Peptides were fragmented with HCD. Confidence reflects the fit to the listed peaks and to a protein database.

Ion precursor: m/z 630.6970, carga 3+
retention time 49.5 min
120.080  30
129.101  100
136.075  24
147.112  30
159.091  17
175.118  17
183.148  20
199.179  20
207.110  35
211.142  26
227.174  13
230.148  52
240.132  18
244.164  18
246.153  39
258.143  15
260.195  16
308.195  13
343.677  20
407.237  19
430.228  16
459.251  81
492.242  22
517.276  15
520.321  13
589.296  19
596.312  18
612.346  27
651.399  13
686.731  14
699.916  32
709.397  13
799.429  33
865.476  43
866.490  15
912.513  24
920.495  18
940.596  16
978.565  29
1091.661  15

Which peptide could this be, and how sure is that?
SFKEPPLLLGVLHPNTK
Confidence: almost certain, 99%

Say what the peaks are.
y1: 147.112
y4: 459.251
y5: 596.312
y6: 709.397
y8: 865.476
y9: 978.565
y10: 1091.661
y12 2+: 651.399
y13 2+: 699.916
b4: 492.242
b5: 589.296
b6 2+: 343.677
b7: 799.429
b8: 912.513
y1-H2O: 129.101
y2-H2O: 230.148
a2: 207.110
int PL-CO: 183.148
int LL-CO: 199.179
int PL: 211.142
int LL: 227.174
int KE-H2O: 240.132
int KE: 258.143
int PPL: 308.195
int GVLH: 407.237
Imm-F: 120.080

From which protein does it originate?
Adipocyte plasma membrane-associated protein (APMAP, Q9HDC9), residues 71 to 87.

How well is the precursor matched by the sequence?
The deviation from the calculated m/z of 630.6998 is -4.4 ppm.

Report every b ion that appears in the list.
b4, b5, b6, b7 and b8.

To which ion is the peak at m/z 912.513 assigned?
m/z 912.513 represents b8, namely the first 8 residues (SFKEPPLL), charge 1+.